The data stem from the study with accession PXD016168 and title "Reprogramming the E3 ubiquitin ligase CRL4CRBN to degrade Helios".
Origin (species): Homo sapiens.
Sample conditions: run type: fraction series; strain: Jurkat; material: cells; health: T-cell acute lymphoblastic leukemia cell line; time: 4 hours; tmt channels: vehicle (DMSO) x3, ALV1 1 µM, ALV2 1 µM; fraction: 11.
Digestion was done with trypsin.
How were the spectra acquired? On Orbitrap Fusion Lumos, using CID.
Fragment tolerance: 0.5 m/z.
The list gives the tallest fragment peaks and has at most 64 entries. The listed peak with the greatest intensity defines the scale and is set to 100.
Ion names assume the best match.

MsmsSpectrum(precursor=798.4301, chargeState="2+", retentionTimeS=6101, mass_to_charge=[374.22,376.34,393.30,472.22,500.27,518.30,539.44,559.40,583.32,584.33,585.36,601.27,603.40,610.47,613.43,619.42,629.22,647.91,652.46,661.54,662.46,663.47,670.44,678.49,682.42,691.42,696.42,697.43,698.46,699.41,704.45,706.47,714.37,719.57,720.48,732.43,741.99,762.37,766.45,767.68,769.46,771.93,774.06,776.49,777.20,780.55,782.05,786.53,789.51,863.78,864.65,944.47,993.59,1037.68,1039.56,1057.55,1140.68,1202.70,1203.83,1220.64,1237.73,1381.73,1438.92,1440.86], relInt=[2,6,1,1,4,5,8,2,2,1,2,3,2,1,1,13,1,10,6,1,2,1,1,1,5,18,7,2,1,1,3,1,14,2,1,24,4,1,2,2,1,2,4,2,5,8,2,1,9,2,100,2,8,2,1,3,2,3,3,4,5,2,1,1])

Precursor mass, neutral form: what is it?
1594.846 Da, which is the difference m/z − 1.00728 multiplied by 2.

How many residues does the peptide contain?
Residue count: 12.

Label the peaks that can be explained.
376.34  y(1)
539.44  y(2)
603.40  b(6)
619.42  y(8)²⁺
647.91  y(9)²⁺
652.46  y(3)
682.42  y(10)-H2O²⁺
691.42  y(10)²⁺
704.45  a(7)
714.37  b(7)-H2O
732.43  b(7)
741.99  y(11)²⁺
767.68  y(4)
789.51  parent-H2O²⁺
864.65  y(5)
993.59  y(6)
1057.55  b(10)
1202.70  b(11)-H2O
1220.64  b(11)
1237.73  y(8)

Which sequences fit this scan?
1. ITSGPFEPDLYK(tmt)	99%